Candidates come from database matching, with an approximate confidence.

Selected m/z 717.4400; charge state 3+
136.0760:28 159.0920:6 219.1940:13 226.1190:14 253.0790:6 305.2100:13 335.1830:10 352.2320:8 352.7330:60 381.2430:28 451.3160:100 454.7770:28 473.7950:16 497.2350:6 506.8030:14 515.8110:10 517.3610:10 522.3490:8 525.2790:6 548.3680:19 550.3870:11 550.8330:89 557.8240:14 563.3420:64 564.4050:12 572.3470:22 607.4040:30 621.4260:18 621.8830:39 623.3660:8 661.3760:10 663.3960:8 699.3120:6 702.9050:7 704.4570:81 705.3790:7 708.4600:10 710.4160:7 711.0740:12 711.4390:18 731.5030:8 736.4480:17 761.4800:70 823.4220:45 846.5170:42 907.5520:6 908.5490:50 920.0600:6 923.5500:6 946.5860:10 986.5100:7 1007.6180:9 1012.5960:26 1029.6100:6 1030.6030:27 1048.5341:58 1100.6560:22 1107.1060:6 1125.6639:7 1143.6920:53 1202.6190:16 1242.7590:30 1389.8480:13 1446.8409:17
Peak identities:
mz,ion
451.32,y1
550.39,y2
607.40,y3
704.46,y4
352.73,y4^2
761.48,y5
381.24,y5^2
908.55,y6
454.78,y6^2
1007.62,y7
710.42,y11^2
517.36,b2
731.50,b4
846.52,b5
1030.60,b7
1143.69,b8
1242.76,b9
1446.84,b11
1012.60,b7-18
1125.66,b8-18
711.44,p-18^3
305.21,cleaved tag
Candidate sequences:
  [iTRAQ8plex]-LVTIN[Deamidated]PSLVFGPGVK[iTRAQ8plex]	0.99
Modified residues: an iTRAQ 8-plex tag on the N-terminus, deamidation on N5 and an iTRAQ 8-plex tag on K15 | Molecular formula: C87[13C]14H168N22[15N]2O26 | Monoisotopic mass: 2149.2972 Da | Mass error: +0.5 ppm | Explained intensity: 51% | Cleavages seen: 11 of 14 | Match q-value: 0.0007 | Protein: NAD-dependent epimerase/dehydratase domain-containing protein (PTTT1_LOCUS32753, A0A8J9S9Z5) | Residues: 195-209 | Protein's organism: Phaeodactylum tricornutum | Residues the ladder does not order: L1-V2, T3-I4, P6-S7

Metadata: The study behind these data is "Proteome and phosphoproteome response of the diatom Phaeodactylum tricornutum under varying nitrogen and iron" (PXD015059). Organism: Phaeodactylum tricornutum. Sample details: material: cells. The digest was prepared with trypsin. Instrument: LTQ Orbitrap Velos.